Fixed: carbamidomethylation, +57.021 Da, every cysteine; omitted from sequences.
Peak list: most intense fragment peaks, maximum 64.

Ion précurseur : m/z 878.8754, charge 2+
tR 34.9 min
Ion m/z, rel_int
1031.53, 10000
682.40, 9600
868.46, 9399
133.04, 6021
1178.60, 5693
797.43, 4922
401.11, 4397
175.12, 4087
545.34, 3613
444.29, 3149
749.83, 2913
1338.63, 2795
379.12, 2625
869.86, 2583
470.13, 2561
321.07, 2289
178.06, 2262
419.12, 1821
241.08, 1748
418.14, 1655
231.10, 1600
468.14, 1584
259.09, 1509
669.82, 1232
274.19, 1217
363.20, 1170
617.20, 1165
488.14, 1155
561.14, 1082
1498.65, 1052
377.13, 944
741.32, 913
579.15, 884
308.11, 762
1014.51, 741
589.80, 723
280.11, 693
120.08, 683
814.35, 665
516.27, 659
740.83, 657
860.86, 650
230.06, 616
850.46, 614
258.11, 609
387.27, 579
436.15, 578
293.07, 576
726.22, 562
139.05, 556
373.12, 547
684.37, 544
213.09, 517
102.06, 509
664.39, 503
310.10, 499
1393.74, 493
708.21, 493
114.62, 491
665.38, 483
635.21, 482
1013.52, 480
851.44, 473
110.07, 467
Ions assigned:
175.12: y1 +R
274.19: y2 +V
387.27: y3 +L
444.29: y4 +G
545.34: y5 +T
682.40: y6 +H
797.43: y7 +D
868.46: y8 +A
1031.53: y9 +Y
516.27: y9²⁺
1178.60: y10 +F
589.80: y10²⁺
1338.63: y11 +C
669.82: y11²⁺
1498.65: y12 +C
749.83: y12²⁺
814.35: y13²⁺ +E
259.09: b2 +EE
419.12: b3 +C
579.15: b4 +C
726.22: b5 +F
664.39: y6-H2O
665.38: y6-NH3
850.46: y8-H2O
851.44: y8-NH3
1013.52: y9-H2O
1014.51: y9-NH3
740.83: y12-H2O²⁺
741.32: y12-NH3²⁺
241.08: b2-H2O
401.11: b3-H2O
561.14: b4-H2O
708.21: b5-H2O
102.06: a1
231.10: a2
869.86: precursor-H2O²⁺
280.11: internal-CF-CO
293.07: internal-CC-CO
308.11: internal-CF
321.07: internal-CC
468.14: internal-CCF
110.07: immonium H
120.08: immonium F
133.04: immonium C(cam)
Call: EECCFYADHTGLVR, 50%; or EECCFYADHTGIVR, 50%

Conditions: The study covers Homo sapiens and Mus musculus. Conditions of this sample: strain: 4T1 (breast cancer cell line); material: exosomes from cell culture supernatant; extract: sequential ultracentrifugation, tryptic digest. Digestion: trypsin. Fragmentation: HCD.